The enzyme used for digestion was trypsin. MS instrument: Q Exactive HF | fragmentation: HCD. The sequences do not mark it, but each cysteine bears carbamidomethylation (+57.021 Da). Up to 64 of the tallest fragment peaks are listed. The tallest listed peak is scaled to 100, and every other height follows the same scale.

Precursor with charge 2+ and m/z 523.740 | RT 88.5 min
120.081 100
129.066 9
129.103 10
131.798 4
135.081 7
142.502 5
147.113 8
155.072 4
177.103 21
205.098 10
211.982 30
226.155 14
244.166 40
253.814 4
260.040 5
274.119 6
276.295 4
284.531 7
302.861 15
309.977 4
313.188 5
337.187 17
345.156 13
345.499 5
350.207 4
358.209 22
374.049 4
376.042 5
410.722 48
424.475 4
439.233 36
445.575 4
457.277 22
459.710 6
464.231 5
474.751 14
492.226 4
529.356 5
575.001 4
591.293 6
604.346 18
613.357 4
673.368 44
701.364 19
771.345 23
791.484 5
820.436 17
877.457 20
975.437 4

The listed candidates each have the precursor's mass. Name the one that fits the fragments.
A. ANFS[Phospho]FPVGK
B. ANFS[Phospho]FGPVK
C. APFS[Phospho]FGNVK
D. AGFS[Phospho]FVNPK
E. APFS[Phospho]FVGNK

Candidate D. Match counts for b and y ions: 2 for A, 2 for B, 2 for C, 9 for D and 2 for E.

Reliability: near certain, 99%
Matched peaks: immonium F at 120.081 | b2 at 129.066 | y1-H2O at 129.103 | y1 at 147.113 | internal GF-CO at 177.103 | internal GF at 205.098 | y2-H2O at 226.155 | y2 at 244.166 | y6-H3PO4^2 at 337.187 | b4-H3PO4 at 345.156 | y3 at 358.209 | y7-H3PO4^2 at 410.722 | y8-H3PO4^2 at 439.233 | y4 at 457.277 | y7^2 at 459.710 | prec-H3PO4^2 at 474.751 | b5-H3PO4 at 492.226 | b6-H3PO4 at 591.293 | y5 at 604.346 | y6-H3PO4 at 673.368 | y6 at 771.345 | y7-H3PO4 at 820.436 | y8-H3PO4 at 877.457 | y8 at 975.437